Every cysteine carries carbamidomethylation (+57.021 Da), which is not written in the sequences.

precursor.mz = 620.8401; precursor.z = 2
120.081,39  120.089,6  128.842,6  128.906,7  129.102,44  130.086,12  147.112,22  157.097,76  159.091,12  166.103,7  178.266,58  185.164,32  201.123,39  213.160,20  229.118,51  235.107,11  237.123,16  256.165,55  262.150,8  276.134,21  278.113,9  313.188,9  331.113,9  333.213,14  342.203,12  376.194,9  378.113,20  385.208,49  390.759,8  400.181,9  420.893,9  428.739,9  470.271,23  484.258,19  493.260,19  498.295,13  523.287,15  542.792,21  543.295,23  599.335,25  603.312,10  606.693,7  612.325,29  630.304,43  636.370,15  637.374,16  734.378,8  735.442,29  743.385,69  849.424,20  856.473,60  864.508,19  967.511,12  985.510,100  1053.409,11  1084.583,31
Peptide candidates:
1. (carb)-LVELLCHSVK (85%)
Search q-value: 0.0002; Protein match: Podocalyxin (Podxl, Q9R0M4); Protein's organism: Mus musculus; Precursor neutral mass: 1239.666 Da
What each peak is:
120.081,39[unknown]  120.089,6[unknown]  128.842,6[unknown]  128.906,7[unknown]  129.102,44[a1]  130.086,12[y1-17]  147.112,22[y1]  157.097,76[b1]  159.091,12[unknown]  166.103,7[unknown]  178.266,58[unknown]  185.164,32[unknown]  201.123,39[internal VE-28]  213.160,20[unknown]  229.118,51[internal VE]  235.107,11[unknown]  237.123,16[unknown]  256.165,55[b2]  262.150,8[unknown]  276.134,21[unknown]  278.113,9[unknown]  313.188,9[unknown]  331.113,9[unknown]  333.213,14[y3]  342.203,12[internal VEL]  376.194,9[unknown]  378.113,20[unknown]  385.208,49[b3]  390.759,8[unknown]  400.181,9[unknown]  420.893,9[unknown]  428.739,9[y7^2]  470.271,23[y4]  484.258,19[y8-18^2]  493.260,19[y8^2]  498.295,13[b4]  523.287,15[unknown]  542.792,21[y9^2]  543.295,23[y9^2 isotope]  599.335,25[unknown]  603.312,10[unknown]  606.693,7[unknown]  612.325,29[precursor-17^2]  630.304,43[y5]  636.370,15[unknown]  637.374,16[unknown]  734.378,8[unknown]  735.442,29[unknown]  743.385,69[y6]  849.424,20[unknown]  856.473,60[y7]  864.508,19[unknown]  967.511,12[y8-18]  985.510,100[y8]  1053.409,11[unknown]  1084.583,31[y9]

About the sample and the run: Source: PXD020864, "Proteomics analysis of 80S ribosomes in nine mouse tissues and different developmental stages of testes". The sample analysed here came from Mus musculus. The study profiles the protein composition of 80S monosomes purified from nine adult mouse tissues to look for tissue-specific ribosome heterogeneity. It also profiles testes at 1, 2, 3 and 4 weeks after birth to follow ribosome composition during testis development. Sample conditions: material: kidney; time: adult; extract: 80S ribosome (monosome) proteins. Peptides were produced with trypsin as the protease. MS/MS on Orbitrap Fusion Lumos, fragmentation by HCD.